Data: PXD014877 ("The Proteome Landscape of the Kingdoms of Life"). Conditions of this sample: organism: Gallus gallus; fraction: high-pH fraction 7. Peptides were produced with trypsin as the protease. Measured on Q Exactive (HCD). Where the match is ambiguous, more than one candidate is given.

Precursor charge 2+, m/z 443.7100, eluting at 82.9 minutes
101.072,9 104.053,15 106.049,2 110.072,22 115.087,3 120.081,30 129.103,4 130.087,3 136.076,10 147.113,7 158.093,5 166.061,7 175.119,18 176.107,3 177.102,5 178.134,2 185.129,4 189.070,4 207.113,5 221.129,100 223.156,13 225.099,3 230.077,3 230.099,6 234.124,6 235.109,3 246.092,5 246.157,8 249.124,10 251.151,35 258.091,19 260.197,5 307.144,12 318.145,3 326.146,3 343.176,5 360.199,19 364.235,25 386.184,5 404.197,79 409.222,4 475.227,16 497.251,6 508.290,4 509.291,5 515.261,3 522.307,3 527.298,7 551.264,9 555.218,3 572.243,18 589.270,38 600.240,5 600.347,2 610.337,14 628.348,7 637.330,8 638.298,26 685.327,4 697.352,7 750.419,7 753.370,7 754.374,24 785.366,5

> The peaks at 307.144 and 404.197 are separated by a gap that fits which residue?
Delta = 97.053; match: proline (P) (residue mass 97.053).

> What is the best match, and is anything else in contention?
TFSFPC(cam)K 99%

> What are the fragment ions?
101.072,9 [unassigned] 104.053,15 [unassigned] 106.049,2 [unassigned] 110.072,22 [unassigned] 115.087,3 [unassigned] 120.081,30 [imm F] 129.103,4 [y(1)-H2O] 130.087,3 [y(1)-NH3] 136.076,10 [unassigned] 147.113,7 [y(1)] 158.093,5 [unassigned] 166.061,7 [unassigned] 175.119,18 [unassigned] 176.107,3 [unassigned] 177.102,5 [unassigned] 178.134,2 [unassigned] 185.129,4 [unassigned] 189.070,4 [unassigned] 207.113,5 [unassigned] 221.129,100 [a(2)] 223.156,13 [unassigned] 225.099,3 [unassigned] 230.077,3 [unassigned] 230.099,6 [unassigned] 234.124,6 [unassigned] 235.109,3 [unassigned] 246.092,5 [unassigned] 246.157,8 [unassigned] 249.124,10 [b(2)] 251.151,35 [unassigned] 258.091,19 [unassigned] 260.197,5 [unassigned] 307.144,12 [y(2)] 318.145,3 [b(3)-H2O] 326.146,3 [unassigned] 343.176,5 [unassigned] 360.199,19 [unassigned] 364.235,25 [unassigned] 386.184,5 [y(3)-H2O] 404.197,79 [y(3)] 409.222,4 [unassigned] 475.227,16 [unassigned] 497.251,6 [unassigned] 508.290,4 [unassigned] 509.291,5 [unassigned] 515.261,3 [unassigned] 522.307,3 [unassigned] 527.298,7 [unassigned] 551.264,9 [y(4)] 555.218,3 [unassigned] 572.243,18 [unassigned] 589.270,38 [unassigned] 600.240,5 [unassigned] 600.347,2 [unassigned] 610.337,14 [unassigned] 628.348,7 [unassigned] 637.330,8 [unassigned] 638.298,26 [y(5)] 685.327,4 [unassigned] 697.352,7 [unassigned] 750.419,7 [unassigned] 753.370,7 [unassigned] 754.374,24 [unassigned] 785.366,5 [y(6)]

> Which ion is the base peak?
The ion a(2) gives the peak at m/z 221.129; it corresponds to the first 2 residues (TF), charge 1+, minus CO.

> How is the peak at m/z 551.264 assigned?
The signal at m/z 551.264 is annotated y(4): the last 4 residues (FPCK), charge 1+.

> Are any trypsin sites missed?
It has none.

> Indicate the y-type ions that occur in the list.
y1, y2, y3, y4, y5 and y6.